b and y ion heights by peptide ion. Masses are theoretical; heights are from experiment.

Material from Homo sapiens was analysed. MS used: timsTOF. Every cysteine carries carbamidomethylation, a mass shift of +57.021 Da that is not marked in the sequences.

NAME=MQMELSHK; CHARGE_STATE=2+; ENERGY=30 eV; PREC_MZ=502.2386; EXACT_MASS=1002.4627
260.106 ... 20 b2
371.204 ... 38 y3
484.288 ... 42 y4
613.330 ... 27 y5
744.371 ... 100 y6
872.429 ... 31 y7

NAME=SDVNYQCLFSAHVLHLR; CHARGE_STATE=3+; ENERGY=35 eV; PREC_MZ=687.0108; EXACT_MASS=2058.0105
423.259 ... 36 y7++
538.346 ... 78 y4
579.241 ... 64 b5
637.414 ... 39 y5
676.866 ... 40 y11++
740.896 ... 60 y12++
774.473 ... 38 y6
822.427 ... 100 y13++
845.510 ... 15 y7
879.449 ... 42 y14++
932.542 ... 19 y8
1079.611 ... 34 y9
1352.726 ... 41 y11

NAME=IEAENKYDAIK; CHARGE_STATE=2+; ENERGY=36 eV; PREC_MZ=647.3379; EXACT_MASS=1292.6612
243.134 ... 37 b2
314.171 ... 91 b3
331.234 ... 74 y3
443.214 ... 39 b4
446.261 ... 23 y4
609.324 ... 47 y5
685.352 ... 36 b6
737.419 ... 41 y6
851.462 ... 46 y7
963.442 ... 55 b8
980.505 ... 47 y8
1051.542 ... 100 y9
1147.563 ... 37 b10
1180.584 ... 36 y10

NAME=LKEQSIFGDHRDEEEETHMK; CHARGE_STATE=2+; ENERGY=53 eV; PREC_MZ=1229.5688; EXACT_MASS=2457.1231
278.153 ... 45 y2
645.302 ... 100 y5
774.345 ... 34 y6
846.472 ... 22 b7
1018.520 ... 44 b9
1032.430 ... 38 y8

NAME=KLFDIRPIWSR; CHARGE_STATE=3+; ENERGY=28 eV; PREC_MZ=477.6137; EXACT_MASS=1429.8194
464.280 ... 43 y7++
492.305 ... 34 b8++
521.793 ... 34 y8++
561.314 ... 6 y4
595.327 ... 68 y9++
651.870 ... 100 y10++
658.367 ... 22 y5

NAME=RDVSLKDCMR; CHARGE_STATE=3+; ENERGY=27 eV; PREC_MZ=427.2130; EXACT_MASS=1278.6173
272.135 ... 35 b2
291.112 ... 24 y4++
306.159 ... 16 y2
355.160 ... 38 y5++
371.204 ... 25 b3
458.236 ... 35 b4
466.190 ... 41 y3
487.740 ... 3 b8++
553.260 ... 33 b9++
571.320 ... 30 b5
581.217 ... 100 y4
699.415 ... 20 b6
709.312 ... 94 y5
822.396 ... 20 y6
909.428 ... 8 y7

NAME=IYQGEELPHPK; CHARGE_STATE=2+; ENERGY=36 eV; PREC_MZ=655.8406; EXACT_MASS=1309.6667
405.213 ... 7 b3
478.277 ... 45 y4
591.361 ... 44 y5
720.404 ... 33 y6
849.446 ... 18 y7
906.468 ... 100 y8
1034.526 ... 67 y9
1067.516 ... 27 b9
1197.590 ... 70 y10

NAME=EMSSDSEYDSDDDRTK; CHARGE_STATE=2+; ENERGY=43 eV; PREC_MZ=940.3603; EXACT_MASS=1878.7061
348.122 ... 64 b3
519.289 ... 100 y4
634.315 ... 70 y5
637.213 ... 55 b6
749.342 ... 67 y6
766.256 ... 60 b7
836.374 ... 81 y7
951.401 ... 45 y8
1114.465 ... 65 y9
1330.539 ... 67 y11
1532.598 ... 53 y13

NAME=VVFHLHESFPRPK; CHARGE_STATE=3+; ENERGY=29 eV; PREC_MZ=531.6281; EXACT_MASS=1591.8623
475.248 ... 40 b8++
497.319 ... 34 y4
499.264 ... 63 y8++
555.806 ... 52 y9++
624.336 ... 100 y10++
644.388 ... 38 y5
697.870 ... 70 y11++
731.420 ... 77 y6
733.414 ... 6 b6
747.404 ... 63 y12++
860.462 ... 75 y7
997.521 ... 30 y8
1110.605 ... 34 y9